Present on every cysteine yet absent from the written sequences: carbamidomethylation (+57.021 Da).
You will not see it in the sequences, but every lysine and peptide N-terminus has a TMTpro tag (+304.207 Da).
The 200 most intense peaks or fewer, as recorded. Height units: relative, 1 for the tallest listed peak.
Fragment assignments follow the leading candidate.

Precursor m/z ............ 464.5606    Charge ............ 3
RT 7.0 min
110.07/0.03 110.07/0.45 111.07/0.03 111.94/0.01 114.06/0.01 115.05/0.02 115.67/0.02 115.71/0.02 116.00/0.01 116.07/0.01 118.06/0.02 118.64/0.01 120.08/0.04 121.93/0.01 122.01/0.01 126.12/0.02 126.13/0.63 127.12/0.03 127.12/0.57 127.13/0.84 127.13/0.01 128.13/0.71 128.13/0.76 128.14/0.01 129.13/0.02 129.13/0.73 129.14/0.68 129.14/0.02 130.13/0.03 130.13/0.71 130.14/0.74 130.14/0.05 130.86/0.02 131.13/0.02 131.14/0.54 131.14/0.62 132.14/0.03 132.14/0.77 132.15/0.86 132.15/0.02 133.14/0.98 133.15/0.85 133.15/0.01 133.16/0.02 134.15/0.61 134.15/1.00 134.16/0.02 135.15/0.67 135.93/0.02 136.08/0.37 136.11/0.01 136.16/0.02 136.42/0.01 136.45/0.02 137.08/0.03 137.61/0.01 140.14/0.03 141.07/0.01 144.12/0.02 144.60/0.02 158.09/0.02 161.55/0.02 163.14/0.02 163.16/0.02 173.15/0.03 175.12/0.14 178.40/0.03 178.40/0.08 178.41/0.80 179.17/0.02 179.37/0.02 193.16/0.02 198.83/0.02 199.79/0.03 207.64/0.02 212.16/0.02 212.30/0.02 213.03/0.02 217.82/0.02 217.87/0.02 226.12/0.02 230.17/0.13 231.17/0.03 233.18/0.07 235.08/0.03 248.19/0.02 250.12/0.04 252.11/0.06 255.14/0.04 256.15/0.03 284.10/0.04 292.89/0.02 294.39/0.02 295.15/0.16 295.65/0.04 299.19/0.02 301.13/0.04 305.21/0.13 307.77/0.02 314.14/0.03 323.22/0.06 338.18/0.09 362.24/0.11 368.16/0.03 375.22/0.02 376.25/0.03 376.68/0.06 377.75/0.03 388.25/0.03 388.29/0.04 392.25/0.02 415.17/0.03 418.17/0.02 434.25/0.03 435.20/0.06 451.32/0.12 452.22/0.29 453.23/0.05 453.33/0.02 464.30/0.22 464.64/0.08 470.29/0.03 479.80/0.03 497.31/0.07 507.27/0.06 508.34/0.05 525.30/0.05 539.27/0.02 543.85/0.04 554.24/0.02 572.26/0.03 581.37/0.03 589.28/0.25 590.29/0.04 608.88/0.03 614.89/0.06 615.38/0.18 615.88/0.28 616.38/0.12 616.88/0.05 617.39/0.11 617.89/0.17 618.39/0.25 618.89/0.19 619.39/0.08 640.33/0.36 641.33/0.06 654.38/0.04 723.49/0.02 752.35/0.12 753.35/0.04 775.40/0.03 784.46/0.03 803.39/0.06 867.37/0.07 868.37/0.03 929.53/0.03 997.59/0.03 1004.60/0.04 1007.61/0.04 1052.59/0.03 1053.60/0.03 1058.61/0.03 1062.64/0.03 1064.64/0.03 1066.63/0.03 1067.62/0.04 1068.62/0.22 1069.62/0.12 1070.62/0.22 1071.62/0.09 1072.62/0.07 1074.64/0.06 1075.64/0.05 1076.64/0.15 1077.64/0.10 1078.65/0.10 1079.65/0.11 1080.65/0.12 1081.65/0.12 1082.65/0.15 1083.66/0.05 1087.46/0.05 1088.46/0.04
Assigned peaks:
175.12,y1 +R
338.18,y2 +Y
452.22,y3 +N
589.28,y4 +H
295.15,y4^2
752.35,y5 +Y
376.68,y5^2
867.37,y6 +D
362.24,b1 +G
525.30,b2 +Y
640.33,b3 +D
803.39,b4 +Y
158.09,y1-NH3
435.20,y3-NH3
572.26,y4-NH3
368.16,y5-NH3^2
497.31,a2
775.40,a4
415.17,internal YHN
110.07,immonium H
136.08,immonium Y
305.21,tag ion
126.12,reporter
126.13,reporter
127.12,reporter
127.12,reporter
127.13,reporter
127.13,reporter
128.13,reporter
128.13,reporter
128.14,reporter
129.13,reporter
129.13,reporter
129.14,reporter
129.14,reporter
130.13,reporter
130.13,reporter
130.14,reporter
130.14,reporter
131.13,reporter
131.14,reporter
131.14,reporter
132.14,reporter
132.14,reporter
132.15,reporter
132.15,reporter
133.14,reporter
133.15,reporter
133.15,reporter
133.16,reporter
134.15,reporter
134.15,reporter
134.16,reporter
135.15,reporter
111.07,immonium H+i
295.65,y4^2+i
453.23,y3+i
590.29,y4+i
641.33,b3+i
753.35,y5+i
868.37,y6+i
Assignment: GYDYHNYR
Confidence: near certain, 99%
Modified residues: only the fixed ones | Formula: C57[13C]7H87N15[15N]2O18 | Precursor mass error: +0.7 ppm | Intensity explained: 70% | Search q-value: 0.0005 | Protein: Heterogeneous nuclear ribonucleoprotein Q (SYNCRIP, O60506) | Protein's organism: Homo sapiens | Neutral mass: 1390.660 Da | Specificity: one end was not made by the enzyme

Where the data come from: Organism: Homo sapiens. Protein digestion was performed with trypsin. Peptides were fragmented with HCD and the spectra were recorded on Orbitrap Fusion Lumos.